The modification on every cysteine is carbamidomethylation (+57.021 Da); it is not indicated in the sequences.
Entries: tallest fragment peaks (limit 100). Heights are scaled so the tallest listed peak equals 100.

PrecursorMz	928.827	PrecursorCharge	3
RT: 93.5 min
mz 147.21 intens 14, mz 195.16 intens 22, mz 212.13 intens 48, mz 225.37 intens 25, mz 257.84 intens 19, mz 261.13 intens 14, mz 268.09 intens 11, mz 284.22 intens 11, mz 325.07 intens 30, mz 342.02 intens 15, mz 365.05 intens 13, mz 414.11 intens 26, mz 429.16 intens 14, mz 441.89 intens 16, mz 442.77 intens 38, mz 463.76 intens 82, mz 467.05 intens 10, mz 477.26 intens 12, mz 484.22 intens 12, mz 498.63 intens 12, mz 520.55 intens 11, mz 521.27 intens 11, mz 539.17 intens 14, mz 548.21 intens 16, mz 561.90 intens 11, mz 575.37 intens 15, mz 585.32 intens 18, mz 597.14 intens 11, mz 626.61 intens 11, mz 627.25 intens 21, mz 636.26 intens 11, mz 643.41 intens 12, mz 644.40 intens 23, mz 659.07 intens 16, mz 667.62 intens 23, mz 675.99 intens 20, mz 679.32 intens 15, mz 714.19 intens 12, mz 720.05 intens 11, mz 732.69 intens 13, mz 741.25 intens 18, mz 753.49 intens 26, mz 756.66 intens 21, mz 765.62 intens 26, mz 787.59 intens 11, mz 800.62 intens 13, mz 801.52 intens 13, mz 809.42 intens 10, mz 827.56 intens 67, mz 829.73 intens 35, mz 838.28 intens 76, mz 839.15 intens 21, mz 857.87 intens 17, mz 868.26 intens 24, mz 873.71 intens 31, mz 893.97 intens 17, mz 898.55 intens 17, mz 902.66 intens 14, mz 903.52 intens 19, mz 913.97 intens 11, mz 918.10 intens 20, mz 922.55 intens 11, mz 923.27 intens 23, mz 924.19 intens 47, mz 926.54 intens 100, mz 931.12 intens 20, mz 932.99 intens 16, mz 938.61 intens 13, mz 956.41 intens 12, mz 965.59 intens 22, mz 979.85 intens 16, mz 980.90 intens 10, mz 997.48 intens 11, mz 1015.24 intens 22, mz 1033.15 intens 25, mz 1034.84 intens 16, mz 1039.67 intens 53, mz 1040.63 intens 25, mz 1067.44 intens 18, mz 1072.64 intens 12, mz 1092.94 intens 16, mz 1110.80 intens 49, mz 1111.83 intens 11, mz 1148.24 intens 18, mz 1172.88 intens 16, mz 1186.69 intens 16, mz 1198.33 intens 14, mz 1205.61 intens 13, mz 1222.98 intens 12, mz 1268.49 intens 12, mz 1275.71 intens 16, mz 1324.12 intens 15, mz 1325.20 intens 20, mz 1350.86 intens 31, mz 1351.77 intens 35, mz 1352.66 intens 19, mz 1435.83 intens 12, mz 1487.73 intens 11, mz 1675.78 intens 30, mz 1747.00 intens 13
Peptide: HGFTSLLAVIAPNLPCKPN[Deamidated]TLMFNK (confidence 98%)
Mods: deamidation on N19; Explained intensity: 38%; Cleavages seen: 15 of 24; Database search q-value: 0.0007; From protein: 5,6,7,8-tetrahydromethanopterin hydro-lyase (Mchl_2169, B7KXE2); Position in protein: 47-71; Observed mass: 2783.459 Da
Fragment annotation:
926.54: b9+
463.76: b9++
838.28: y14++
827.56: b8+
1039.67: b10+
1110.80: b11+
1350.86: y11+
873.71: y15++
753.49: y6+
1040.63: b10+ isotope
923.27: p-H2O+++
195.16: b2+
965.59: y8+
1015.24: y18++
756.66: b7+
675.99: y11++
1067.44: b20++
979.85: y17++
147.21: y1+
261.13: y2+
539.17: y4+
732.69: y12++
643.41: b6+
1111.83: b11+ isotope
520.55: b10++
809.42: b8-H2O+ or y22-H2O+++

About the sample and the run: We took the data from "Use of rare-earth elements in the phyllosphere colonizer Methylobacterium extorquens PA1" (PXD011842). Sample source (organism): Methylorubrum extorquens PA1. Protease for the digest: trypsin. Instrument: Orbitrap Fusion, HCD. Fragment tolerance: 0.5 m/z.